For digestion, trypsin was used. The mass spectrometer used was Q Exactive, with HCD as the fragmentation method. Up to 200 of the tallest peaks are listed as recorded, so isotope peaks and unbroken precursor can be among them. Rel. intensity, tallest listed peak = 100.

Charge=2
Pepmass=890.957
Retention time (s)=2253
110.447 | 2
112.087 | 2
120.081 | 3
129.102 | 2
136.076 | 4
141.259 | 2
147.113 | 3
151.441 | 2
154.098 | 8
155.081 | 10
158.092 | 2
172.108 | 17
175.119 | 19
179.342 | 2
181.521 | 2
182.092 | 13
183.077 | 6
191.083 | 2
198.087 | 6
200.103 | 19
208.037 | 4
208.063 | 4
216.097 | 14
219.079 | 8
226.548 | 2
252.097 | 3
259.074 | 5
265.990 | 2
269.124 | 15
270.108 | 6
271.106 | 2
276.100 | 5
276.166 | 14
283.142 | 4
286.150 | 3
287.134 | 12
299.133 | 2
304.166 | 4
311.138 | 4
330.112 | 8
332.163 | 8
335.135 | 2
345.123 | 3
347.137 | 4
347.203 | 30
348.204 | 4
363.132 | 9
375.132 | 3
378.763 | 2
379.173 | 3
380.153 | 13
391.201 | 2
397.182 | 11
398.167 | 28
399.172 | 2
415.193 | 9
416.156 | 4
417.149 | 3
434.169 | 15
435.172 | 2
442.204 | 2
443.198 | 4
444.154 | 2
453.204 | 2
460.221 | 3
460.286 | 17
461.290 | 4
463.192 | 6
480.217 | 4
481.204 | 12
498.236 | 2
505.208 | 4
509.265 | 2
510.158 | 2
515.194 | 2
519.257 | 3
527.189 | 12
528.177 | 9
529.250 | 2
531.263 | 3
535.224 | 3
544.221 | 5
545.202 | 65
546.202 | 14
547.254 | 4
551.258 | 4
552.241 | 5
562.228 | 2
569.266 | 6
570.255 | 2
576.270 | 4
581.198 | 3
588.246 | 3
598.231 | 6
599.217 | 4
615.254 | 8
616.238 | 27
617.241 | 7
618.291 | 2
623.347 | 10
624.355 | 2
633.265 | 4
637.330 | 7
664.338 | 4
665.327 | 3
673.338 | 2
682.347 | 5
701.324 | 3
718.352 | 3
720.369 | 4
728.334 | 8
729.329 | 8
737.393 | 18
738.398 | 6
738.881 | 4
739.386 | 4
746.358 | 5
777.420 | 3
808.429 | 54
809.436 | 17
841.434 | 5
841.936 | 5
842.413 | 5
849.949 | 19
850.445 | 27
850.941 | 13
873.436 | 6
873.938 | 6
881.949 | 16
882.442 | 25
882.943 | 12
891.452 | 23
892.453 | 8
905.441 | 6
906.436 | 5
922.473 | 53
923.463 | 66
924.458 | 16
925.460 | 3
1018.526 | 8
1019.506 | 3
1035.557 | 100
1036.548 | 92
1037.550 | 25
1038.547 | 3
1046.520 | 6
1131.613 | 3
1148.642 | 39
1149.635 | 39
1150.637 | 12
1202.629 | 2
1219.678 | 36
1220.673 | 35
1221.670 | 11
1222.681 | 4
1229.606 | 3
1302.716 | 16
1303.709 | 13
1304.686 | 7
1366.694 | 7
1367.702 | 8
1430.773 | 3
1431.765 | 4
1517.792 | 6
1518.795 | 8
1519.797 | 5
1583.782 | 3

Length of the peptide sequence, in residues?
16 residues long.

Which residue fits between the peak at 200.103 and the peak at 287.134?
It works out to 87.031, which fits serine (S) (residue mass 87.032).

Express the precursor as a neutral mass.
M = (m/z − 1.00728) × 2 = 1779.899 Da.

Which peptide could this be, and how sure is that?
QASQM(+15.99)AILNANYIATR, 99%

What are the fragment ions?
112.087,immonium R-NH3
136.076,immonium Y
158.092,y1-NH3
172.108,a2
175.119,y1
182.092,b2-H2O
183.077,b2-NH3
191.083,int. M(+15.99)A-CO
198.087,int. SQ-H2O
200.103,b2
216.097,int. SQ
219.079,int. M(+15.99)A
269.124,b3-H2O
270.108,b3-NH3
276.100,int. QM(+15.99)
276.166,y2
287.134,b3
332.163,int. M(+15.99)AI
345.123,int. SQM(+15.99)-H2O
347.137,int. QM(+15.99)A
347.203,y3
348.204,y3 13C
363.132,int. SQM(+15.99)
397.182,b4-H2O
398.167,b4-NH3
399.172,b4-NH3 13C
415.193,b4
434.169,int. ASQM(+15.99)
435.172,int. ASQM(+15.99) 13C
460.221,int. QM(+15.99)AI
460.286,y4
461.290,y4 13C
463.192,int. NANY
544.221,b5-H2O
545.202,b5-NH3
546.202,b5-NH3 13C
562.228,b5
569.266,b6-CH4SO
615.254,b6-H2O
616.238,b6-NH3
617.241,b6-NH3 13C
623.347,y5
624.355,y5 13C
633.265,b6
682.347,b7-CH4SO
720.369,y6-NH3
728.334,b7-H2O
729.329,b7-NH3
737.393,y6
738.398,y6 13C
738.881,y13-H2O(2+)
739.386,y13-H2O(2+) 13C
808.429,y7
809.436,y7 13C
842.413,b8-NH3
881.949,parent-H2O(2+)
882.442,parent-NH3(2+)
882.943,parent-NH3(2+) 13C
905.441,y8-NH3
922.473,y8
1018.526,y9-NH3
1035.557,y9
1131.613,y10-NH3
1148.642,y10
1149.635,y10 13C
1150.637,y10 13C2
1219.678,y11
1220.673,y11 13C
1221.670,y11 13C2
1222.681,y11 13C3
1302.716,y12-CH4SO
1303.709,y12-CH4SO 13C
1430.773,y13-CH4SO
1431.765,y13-CH4SO 13C

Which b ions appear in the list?
b2, b3, b4, b5 and b6.

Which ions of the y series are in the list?
y1, y2, y3, y4, y5, y6, y7, y8, y9, y10 and y11.

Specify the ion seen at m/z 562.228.
Assignment for m/z 562.228: b5, i.e. the first 5 residues (QASQM), charge 1+.